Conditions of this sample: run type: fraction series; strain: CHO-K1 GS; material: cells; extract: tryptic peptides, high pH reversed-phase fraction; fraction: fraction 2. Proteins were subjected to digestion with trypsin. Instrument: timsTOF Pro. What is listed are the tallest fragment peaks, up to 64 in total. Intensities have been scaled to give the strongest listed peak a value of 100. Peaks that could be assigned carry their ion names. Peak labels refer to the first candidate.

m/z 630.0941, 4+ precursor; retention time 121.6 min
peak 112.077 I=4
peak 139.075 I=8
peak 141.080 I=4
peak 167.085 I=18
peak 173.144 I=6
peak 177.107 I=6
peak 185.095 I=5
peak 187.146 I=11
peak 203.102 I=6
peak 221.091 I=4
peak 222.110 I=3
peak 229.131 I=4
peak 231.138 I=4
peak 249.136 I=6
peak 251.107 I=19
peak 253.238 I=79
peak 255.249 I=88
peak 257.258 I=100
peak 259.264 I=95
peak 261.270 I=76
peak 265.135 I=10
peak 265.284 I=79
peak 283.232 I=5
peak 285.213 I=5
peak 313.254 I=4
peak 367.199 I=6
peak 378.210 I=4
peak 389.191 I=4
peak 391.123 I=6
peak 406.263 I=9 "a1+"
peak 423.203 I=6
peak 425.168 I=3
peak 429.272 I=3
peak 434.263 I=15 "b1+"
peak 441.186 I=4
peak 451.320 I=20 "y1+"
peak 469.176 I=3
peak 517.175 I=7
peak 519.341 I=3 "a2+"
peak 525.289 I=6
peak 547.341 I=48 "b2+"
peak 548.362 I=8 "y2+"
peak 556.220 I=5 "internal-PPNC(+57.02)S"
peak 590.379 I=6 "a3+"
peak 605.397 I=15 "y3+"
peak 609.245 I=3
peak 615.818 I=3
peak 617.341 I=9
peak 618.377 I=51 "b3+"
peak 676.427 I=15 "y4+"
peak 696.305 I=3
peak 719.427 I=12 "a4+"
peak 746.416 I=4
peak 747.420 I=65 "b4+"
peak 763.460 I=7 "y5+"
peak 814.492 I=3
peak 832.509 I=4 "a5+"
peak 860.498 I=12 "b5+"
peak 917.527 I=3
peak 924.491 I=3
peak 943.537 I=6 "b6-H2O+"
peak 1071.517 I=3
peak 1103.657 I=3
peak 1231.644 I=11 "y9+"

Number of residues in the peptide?
18 residues long.

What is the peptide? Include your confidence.
1. (+304.21)-ELAEITLDPPPNC(+57.02)SAGPK(+304.21), 99%

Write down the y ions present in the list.
y1, y2, y3, y4, y5 and y9.

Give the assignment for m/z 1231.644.
It is y9+ at m/z 1231.644: the last 9 residues (PPNCSAGPK), charge 1+.

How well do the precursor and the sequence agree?
We calculate m/z 630.0933, so the error is +1.2 ppm.